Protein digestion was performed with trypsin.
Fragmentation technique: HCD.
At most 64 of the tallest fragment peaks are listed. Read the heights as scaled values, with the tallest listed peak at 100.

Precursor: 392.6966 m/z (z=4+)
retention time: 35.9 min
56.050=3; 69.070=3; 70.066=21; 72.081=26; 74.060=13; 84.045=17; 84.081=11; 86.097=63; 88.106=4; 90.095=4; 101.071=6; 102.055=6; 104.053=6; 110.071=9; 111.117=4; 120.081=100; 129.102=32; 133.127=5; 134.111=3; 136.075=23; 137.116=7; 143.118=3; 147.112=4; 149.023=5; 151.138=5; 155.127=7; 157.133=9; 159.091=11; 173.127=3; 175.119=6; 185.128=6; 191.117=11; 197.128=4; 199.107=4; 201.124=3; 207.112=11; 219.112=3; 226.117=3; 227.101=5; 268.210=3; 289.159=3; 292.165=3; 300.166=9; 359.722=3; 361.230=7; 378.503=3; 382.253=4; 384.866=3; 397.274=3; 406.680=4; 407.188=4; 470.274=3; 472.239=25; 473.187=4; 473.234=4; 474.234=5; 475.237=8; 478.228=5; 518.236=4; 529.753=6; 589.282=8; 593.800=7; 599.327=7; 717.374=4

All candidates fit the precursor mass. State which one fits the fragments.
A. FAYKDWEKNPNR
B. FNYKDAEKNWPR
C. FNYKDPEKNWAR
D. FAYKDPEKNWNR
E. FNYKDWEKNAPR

Select D (FAYKDPEKNWNR).

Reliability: firm
Fragment matches: 70.066 (imm. P), 84.045 (imm. E-H2O), 84.081 (imm. K-NH3), 102.055 (imm. E), 120.081 (imm. F), 136.075 (imm. Y), 159.091 (imm. W), 175.119 (y1), 191.117 (a2), 219.112 (b2), 289.159 (y2), 472.239 (y7(2+)), 474.234 (y11(3+)), 475.237 (y3), 478.228 (internal AYKD), 529.753 (y8(2+)), 589.282 (y4), 593.800 (y9(2+)), 717.374 (y5)